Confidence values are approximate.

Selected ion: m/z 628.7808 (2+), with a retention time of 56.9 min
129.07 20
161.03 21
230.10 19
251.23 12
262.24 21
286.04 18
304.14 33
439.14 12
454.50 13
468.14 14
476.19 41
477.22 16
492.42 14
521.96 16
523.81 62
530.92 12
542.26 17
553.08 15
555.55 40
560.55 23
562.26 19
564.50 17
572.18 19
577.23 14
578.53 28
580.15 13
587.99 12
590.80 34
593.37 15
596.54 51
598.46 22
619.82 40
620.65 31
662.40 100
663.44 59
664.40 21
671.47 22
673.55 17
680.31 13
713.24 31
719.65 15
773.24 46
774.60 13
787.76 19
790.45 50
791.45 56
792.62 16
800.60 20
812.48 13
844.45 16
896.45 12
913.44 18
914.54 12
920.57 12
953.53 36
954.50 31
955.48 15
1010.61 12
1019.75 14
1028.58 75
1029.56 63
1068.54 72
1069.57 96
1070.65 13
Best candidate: TSDYQWDVSR (confidence 99%)
PTMs: none; Formula: C54H77N15O20; Error: +0.1 ppm; Share of listed intensity explained: 26%; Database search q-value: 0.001; Cleavage: one end was not made by the enzyme; Stretches of unproven order: S9-R10
Identified fragments:
262.24,y2
304.14,b3
476.19,y4
477.22,y4 isotope
577.23,b5-H2O
578.53,y9++
619.82,precursor-H2O++
662.40,y5
790.45,y6
896.45,b7
953.53,y7
1068.54,y8

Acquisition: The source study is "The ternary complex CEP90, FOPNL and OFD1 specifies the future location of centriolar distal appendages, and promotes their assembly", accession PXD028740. Organism(s): Homo sapiens. Sample details: strain: HEK293 Flp-In T-REx; material: centrosome-nucleus complexes; extract: streptavidin pull-down (BioID). The peptides come from proteins digested with trypsin. Instrument and fragmentation method: Orbitrap Fusion, CID. Fragment masses are of low resolution, good to about 0.5 m/z.